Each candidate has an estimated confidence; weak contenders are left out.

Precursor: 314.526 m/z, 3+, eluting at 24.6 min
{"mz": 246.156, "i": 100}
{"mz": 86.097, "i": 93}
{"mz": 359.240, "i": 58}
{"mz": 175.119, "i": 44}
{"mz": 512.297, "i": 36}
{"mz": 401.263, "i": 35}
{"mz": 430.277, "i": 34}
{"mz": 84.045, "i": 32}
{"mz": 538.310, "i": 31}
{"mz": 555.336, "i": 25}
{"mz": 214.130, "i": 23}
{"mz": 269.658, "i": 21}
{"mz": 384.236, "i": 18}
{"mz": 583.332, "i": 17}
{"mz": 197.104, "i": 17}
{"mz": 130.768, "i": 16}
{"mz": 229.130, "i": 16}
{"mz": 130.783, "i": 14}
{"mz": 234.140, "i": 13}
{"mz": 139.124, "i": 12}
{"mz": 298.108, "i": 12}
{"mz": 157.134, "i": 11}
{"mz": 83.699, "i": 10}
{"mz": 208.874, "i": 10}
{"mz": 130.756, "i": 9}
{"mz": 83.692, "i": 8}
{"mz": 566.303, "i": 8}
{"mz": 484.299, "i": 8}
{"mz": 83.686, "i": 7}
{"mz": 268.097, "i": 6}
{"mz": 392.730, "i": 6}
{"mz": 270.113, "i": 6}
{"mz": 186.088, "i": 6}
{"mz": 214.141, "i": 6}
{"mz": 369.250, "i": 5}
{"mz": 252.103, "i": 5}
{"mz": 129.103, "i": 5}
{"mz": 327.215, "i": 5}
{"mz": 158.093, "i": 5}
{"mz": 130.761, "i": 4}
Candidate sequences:
1. GRIGQAIAR | 99%
Modifications: none | Formula: C39H72N16O11 | Theoretical neutral mass: 940.5566 Da | Cleavages seen: 7 of 8 | Source protein: Glyoxylate reductase/hydroxypyruvate reductase (GRHPR, Q9UBQ7) | Protein positions: 162-170 | Species: Homo sapiens | Stretches of unproven order: G1-R2
Peak labels: imm(Q-17) 84.045, imm(L/I) 86.097, y1-17 158.093, y1 175.119, internal-GQ 186.088, b2-17 197.104, b2 214.130, y2-17 229.130, y2 246.156, b3 327.215, y3 359.240, b4 384.236, y4 430.277, a5 484.299, b5 512.297, a6 555.336, b6-17 566.303, b6 583.332

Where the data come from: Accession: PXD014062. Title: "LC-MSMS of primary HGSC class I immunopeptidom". Source organism: Homo sapiens. Sample conditions: material: ovarian tumor tissue; clinical group: high-grade serous ovarian carcinoma; extract: MHC class I immunoprecipitated peptides (W6/32). Digestion enzyme: none used. The spectra were recorded on Q Exactive HF.